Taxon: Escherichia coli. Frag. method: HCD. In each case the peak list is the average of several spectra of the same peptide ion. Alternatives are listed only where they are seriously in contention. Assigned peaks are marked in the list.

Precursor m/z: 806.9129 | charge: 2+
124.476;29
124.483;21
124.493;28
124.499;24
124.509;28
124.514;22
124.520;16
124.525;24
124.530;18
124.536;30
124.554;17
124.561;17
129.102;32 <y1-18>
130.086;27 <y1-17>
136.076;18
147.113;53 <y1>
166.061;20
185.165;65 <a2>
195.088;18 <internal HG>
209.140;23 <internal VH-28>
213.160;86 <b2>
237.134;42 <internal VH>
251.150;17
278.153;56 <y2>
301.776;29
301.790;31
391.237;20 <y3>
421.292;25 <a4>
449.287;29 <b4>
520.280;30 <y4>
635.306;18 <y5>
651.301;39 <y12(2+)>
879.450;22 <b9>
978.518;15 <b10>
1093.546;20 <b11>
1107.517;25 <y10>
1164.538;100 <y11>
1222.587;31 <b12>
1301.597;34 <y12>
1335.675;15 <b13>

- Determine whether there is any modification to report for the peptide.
  Reportable modification: yes; carbamidomethylation on C8.

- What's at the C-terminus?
  Lysine, written K.

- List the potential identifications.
  VIVHGGGC[Carbamidomethyl]VVDELMK (99%)

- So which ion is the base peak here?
  The peak at m/z 1164.538 is y11: the last 11 residues (GGGCVVDELMK), charge 1+.

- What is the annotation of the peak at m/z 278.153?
  The ion y2 accounts for m/z 278.153: the last 2 residues (MK), charge 1+.

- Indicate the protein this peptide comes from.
  Acetylglutamate kinase (argB, P0A6C8), residues 39 to 53.